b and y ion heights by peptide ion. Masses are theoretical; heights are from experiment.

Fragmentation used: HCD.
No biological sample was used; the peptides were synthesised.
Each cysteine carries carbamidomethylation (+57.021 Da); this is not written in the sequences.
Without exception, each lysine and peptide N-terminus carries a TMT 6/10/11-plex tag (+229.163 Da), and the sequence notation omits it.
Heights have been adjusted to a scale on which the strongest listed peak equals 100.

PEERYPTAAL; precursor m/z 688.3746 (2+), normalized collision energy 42
132.102 48 y1
203.139 48 y2
274.176 4 y3
375.224 4 y4
452.740 16 b5 2+
456.266 100 b2
472.277 38 y5
501.266 8 b6 2+
551.790 48 b7 2+
585.308 70 b3
587.309 48 b8 2+
622.827 22 b9 2+
635.340 14 y6
741.409 12 b4
791.441 36 y7
904.473 4 b5
920.484 62 y8
1049.526 8 y9
1102.573 6 b7
1173.610 8 b8

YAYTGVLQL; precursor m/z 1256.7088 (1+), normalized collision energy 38
260.160 2 y2
373.245 1 y3
393.234 84 b1
464.271 100 b2
627.334 58 b3
728.382 38 b4
785.403 91 b5
884.472 36 b6
997.556 10 b7
1125.614 3 b8

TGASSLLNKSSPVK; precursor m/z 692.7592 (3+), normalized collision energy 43
331.218 22 b1
376.276 100 y1
388.239 22 b2
459.276 26 b3
475.344 13 y2
546.308 23 b4
552.363 7 y6 2+
572.397 71 y3
609.385 6 y7 2+
633.341 51 b5
659.429 28 y4
665.908 17 b9 2+
709.424 9 b10 2+
752.940 7 b11 2+
809.501 5 y11 2+
851.001 4 b13 2+
859.509 21 b7
873.530 5 y13 2+
973.552 17 b8
1217.762 7 y7

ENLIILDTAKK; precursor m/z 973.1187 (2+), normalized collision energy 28
359.213 38 b1
376.276 41 y1
473.256 46 b2
510.826 4 y5 2+
567.368 7 y6 2+
586.340 86 b3
623.910 9 y7 2+
680.452 7 y8 2+
699.424 100 b4
733.534 23 y2
736.994 4 y9 2+
785.484 21 b10 2+
794.016 19 y10 2+
804.571 15 y3
812.508 65 b5
905.618 91 y4
925.592 23 b6
1020.645 55 y5
1040.619 63 b7
1133.729 73 y6
1141.667 8 b8
1212.704 6 b9
1246.813 89 y7
1359.898 40 y8
1472.982 11 y9
1569.962 12 b10
1587.025 17 y10

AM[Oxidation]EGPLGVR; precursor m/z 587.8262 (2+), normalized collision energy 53
175.119 100 y1
271.176 2 y5 2+
274.187 8 y2
301.207 52 b1
331.209 12 y3
444.293 4 y4
448.243 8 b2
541.346 14 y5
577.285 4 b3
598.367 71 y6
634.307 18 b4
727.410 18 y7

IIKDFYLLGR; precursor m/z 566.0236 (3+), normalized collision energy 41
175.119 37 y1
232.140 10 y2
343.254 32 b1
345.224 9 y3
407.302 6 b3 2+
456.338 12 b2
458.309 14 y4
464.815 100 b4 2+
538.349 63 b5 2+
619.881 82 b6 2+
620.866 12 y8 2+
621.372 16 y5
676.423 32 b7 2+
677.408 36 y9 2+
732.965 6 b8 2+
761.476 11 b9 2+
768.440 67 y6
883.467 14 y7
928.623 1 b4
1238.755 1 b6
1240.725 3 y8

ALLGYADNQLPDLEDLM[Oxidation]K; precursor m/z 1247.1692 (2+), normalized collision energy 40
301.207 86 b1
376.276 38 y1
414.291 100 b2
523.311 5 y2
527.375 58 b3
584.397 64 b4
636.395 9 y3
747.460 42 b5
751.422 4 y4
818.497 21 b6
880.465 2 y5
933.524 51 b7
993.549 4 y6
1047.567 25 b8
1108.576 1 y7
1175.626 48 b9
1205.629 10 y8
1288.710 22 b10
1500.790 5 b12
1613.874 2 b13
1857.943 2 b15

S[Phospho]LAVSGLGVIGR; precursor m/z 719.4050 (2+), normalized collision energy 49
175.119 100 y1
232.140 34 y2
345.224 26 y3
397.169 26 b1
444.293 10 y4
510.253 4 b2
581.290 14 b3
614.398 4 y6
671.420 15 y7
680.358 5 b4
758.452 22 y8
824.412 4 b6
857.520 16 y9
928.557 16 y10
1041.641 8 y11

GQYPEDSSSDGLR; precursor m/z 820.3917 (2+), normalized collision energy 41
175.119 45 y1
287.192 24 b1
288.203 4 y2
345.224 100 y3
415.250 57 b2
460.251 4 y4
547.283 2 y5
578.314 38 b3
634.315 3 y6
675.366 1 b4
721.348 37 y7
804.409 6 b5
836.374 7 y8
919.436 16 b6
965.417 2 y9
1006.468 3 b7
1062.470 13 y10
1093.500 1 b8
1225.533 3 y11
1295.559 4 b10
1352.580 2 b11
1353.592 1 y12

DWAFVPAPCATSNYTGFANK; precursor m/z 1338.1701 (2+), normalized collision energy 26
345.197 6 b1
376.276 5 y1
490.319 3 y2
531.276 4 b2
561.356 3 y3
602.314 9 b3
708.424 2 y4
749.382 29 b4
765.446 4 y5
830.404 3 y13 2+
848.450 100 b5
866.493 4 y6
914.448 8 y15 2+
945.503 1 b6
963.983 3 y16 2+
1016.540 16 b7
1029.557 2 y7
1143.600 1 y8
1230.632 2 y9
1331.679 2 y10
1659.800 5 y13
1827.890 11 y15

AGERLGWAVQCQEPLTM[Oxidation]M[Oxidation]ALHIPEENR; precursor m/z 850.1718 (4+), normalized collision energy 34
175.119 11 y1
289.162 16 y2
301.207 5 b1
322.190 5 b4 2+
418.204 8 y3
447.725 4 y7 2+
487.271 2 b3
500.282 3 b7 2+
535.801 11 b8 2+
547.247 2 y4
585.335 18 b9 2+
613.303 2 y10 2+
644.300 100 y5
649.364 26 b10 2+
729.380 14 b11 2+
756.457 2 b5
757.384 31 y6
793.409 24 b12 2+
857.930 74 b13 2+
894.443 34 y7
906.457 9 b14 2+
962.999 15 b15 2+
1007.527 15 y8
1013.523 8 b16 2+
1070.594 4 b8
1078.564 11 y9
1087.040 4 b17 2+
1169.663 6 b9
1196.076 2 b19 2+
1297.721 4 b10
1714.853 5 b13

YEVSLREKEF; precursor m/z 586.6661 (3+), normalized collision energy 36
166.086 11 y1
393.234 31 b1
469.269 8 y5 2+
489.285 26 b6 2+
522.276 100 b2
525.811 11 y6 2+
553.806 10 b7 2+
569.327 12 y7 2+
618.861 57 y8 2+
621.345 53 b3
652.387 32 y3
683.382 24 y9 2+
708.377 60 b4
781.429 38 y4
821.461 13 b5
937.530 2 y5
1050.615 1 y6
1106.604 5 b7
1137.646 4 y7
1236.715 2 y8
1365.758 2 y9